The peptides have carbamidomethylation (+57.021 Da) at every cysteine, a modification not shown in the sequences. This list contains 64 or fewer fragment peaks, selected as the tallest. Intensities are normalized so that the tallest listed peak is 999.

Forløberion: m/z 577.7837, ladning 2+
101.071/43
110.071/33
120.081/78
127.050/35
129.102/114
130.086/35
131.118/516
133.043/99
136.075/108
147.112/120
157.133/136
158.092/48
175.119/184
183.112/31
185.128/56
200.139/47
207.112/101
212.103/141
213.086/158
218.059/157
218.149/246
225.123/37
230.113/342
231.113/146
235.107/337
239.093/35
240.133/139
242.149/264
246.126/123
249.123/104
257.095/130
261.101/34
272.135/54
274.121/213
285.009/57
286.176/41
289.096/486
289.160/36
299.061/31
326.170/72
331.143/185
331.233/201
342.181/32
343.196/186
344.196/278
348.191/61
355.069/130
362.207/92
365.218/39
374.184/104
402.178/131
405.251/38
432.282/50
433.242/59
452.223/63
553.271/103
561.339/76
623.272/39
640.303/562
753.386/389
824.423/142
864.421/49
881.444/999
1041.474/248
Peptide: ICGAISTYNR
Estimated probability: 0.99
Theoretical neutral mass: 1153.5550 Da
Precursor error: -1.9 ppm
Bonds covered: 9 of 9
Protein: Prostaglandin reductase 1 (PTGR1, Q14914)
Species: Homo sapiens
Measured neutral mass: 1153.553 Da
Stretches of unproven order: none
Fragment assignments: {"y1 +R": 175.119, "y2 +N": 289.160, "y3 +Y": 452.223, "y4 +T": 553.271, "y5 +S": 640.303, "y6 +I": 753.386, "y7 +A": 824.423, "y8 +G": 881.444, "y9 +C": 1041.474, "b2 +IC": 274.121, "b3 +G": 331.143, "b4 +A": 402.178, "y1-NH3": 158.092, "y2-NH3": 272.135, "y5-NH3": 623.272, "y8-NH3": 864.421, "a2": 246.126, "a4": 374.184, "internal-GAI": 242.149, "internal-CGA": 289.096, "immonium C(cam)": 133.043, "immonium Y": 136.075}

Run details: The sample originates from Homo sapiens. Sample conditions: run type: fraction series; strain: HCCLM3; material: cells; health: hepatocellular carcinoma; method: Q Exactive, data-dependent LC-MS/MS. Peptides were fragmented with HCD.